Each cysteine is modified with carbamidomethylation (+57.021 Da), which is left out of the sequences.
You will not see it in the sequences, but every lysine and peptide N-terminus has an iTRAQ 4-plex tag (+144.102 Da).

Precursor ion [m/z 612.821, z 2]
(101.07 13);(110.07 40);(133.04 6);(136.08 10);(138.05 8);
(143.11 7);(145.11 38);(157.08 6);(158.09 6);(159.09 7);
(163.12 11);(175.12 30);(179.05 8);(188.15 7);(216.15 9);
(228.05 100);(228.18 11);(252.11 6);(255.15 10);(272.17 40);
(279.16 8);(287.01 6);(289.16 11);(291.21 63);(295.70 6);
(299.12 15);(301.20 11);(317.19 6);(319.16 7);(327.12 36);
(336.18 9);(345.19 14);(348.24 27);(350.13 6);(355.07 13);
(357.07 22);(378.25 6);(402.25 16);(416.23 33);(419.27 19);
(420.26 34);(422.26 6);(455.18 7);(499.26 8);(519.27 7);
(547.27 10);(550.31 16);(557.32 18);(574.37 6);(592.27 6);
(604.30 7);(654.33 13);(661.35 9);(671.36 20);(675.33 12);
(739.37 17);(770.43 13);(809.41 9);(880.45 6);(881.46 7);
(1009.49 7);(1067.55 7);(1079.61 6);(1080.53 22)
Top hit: AEAMQMAGK (high)
Mods: only the fixed ones; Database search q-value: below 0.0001; Neutral mass: 1223.627 Da; Residues the ladder does not order: none
Assigned peaks:
101.07  Q immonium
145.11  whole tag
188.15  a1
216.15  b1
291.21  y1
317.19  a2
345.19  b2
348.24  y2
402.25  y3-NH3
416.23  b3
419.27  y3
519.27  a4
547.27  b4
550.31  y4
604.30  precursor-NH3²⁺
661.35  y5-NH3
675.33  b5
809.41  y6
880.45  y7
1009.49  y8

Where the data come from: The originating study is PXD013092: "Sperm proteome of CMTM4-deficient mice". Species sampled: Mus musculus. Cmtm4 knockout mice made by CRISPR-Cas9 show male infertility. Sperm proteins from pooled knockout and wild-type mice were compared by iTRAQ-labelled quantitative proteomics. Recorded for this sample: material: sperm; itraq mix: Cmtm4 knockout and wild type. Proteins were digested with trypsin. Spectrometer: Q Exactive.